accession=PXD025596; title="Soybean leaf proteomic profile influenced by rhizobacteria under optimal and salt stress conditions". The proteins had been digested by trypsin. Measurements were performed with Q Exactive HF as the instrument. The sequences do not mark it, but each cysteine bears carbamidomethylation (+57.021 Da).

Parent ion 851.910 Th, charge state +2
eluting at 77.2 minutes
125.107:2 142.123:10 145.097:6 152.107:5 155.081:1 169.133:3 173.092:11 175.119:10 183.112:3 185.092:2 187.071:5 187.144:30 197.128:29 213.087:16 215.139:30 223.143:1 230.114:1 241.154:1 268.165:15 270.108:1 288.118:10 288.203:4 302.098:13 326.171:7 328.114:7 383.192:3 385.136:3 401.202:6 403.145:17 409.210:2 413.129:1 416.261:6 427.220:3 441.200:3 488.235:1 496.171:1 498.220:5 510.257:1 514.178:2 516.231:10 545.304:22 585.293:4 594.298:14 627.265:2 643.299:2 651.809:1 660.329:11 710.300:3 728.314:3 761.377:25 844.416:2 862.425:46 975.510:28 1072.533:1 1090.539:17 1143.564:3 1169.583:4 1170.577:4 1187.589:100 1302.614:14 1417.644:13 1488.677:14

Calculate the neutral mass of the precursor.
M = (m/z − 1.00728) × 2 = 1701.805 Da.

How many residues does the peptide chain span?
Peptide length = 15 residues.

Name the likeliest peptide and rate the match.
LTADDPDLTTDEQLR
Estimated probability: 99%
Could also be: nothing close

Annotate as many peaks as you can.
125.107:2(?) 142.123:10(?) 145.097:6(int TA-CO) 152.107:5(?) 155.081:1(int TA-H2O) 169.133:3(?) 173.092:11(int TA) 175.119:10(y1) 183.112:3(?) 185.092:2(int DP-CO) 187.071:5(int AD) 187.144:30(a2) 197.128:29(b2-H2O) 213.087:16(int DP) 215.139:30(b2) 223.143:1(?) 230.114:1(?) 241.154:1(?) 268.165:15(b3-H2O) 270.108:1(int TAD-H2O) 288.118:10(int TAD) 288.203:4(y2) 302.098:13(int ADD) 326.171:7(int PDL) 328.114:7(int DDP) 383.192:3(b4-H2O) 385.136:3(?) 401.202:6(b4) 403.145:17(int TADD) 409.210:2(?) 413.129:1(?) 416.261:6(y3) 427.220:3(int PDLT) 441.200:3(int DPDL) 488.235:1(a5) 496.171:1(?) 498.220:5(b5-H2O) 510.257:1(?) 514.178:2(?) 516.231:10(b5) 545.304:22(y4) 585.293:4(y10-H2O++) 594.298:14(y10++) 627.265:2(?) 643.299:2(y5-NH3) 651.809:1(y11++) 660.329:11(y5) 710.300:3(b7-H2O) 728.314:3(b7) 761.377:25(y6) 844.416:2(y7-H2O) 862.425:46(y7) 975.510:28(y8) 1072.533:1(y9-H2O) 1090.539:17(y9) 1143.564:3(?) 1169.583:4(y10-H2O) 1170.577:4(y10-H2O iso1) 1187.589:100(y10) 1302.614:14(y11) 1417.644:13(y12) 1488.677:14(y13)

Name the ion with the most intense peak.
m/z 1187.589 is identified as y10, representing the last 10 residues (PDLTTDEQLR), charge 1+.

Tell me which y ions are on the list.
y1, y2, y3, y4, y5, y6, y7, y8, y9, y10, y11, y12 and y13.

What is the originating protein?
Dual specificity protein phosphatase 4 (LOC100786287, I1LCP2), residues 345 to 359 (other genes whose proteins hold it: 1).

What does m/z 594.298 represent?
The annotation at m/z 594.298 is y10++, which stands for the last 10 residues (PDLTTDEQLR), charge 2+.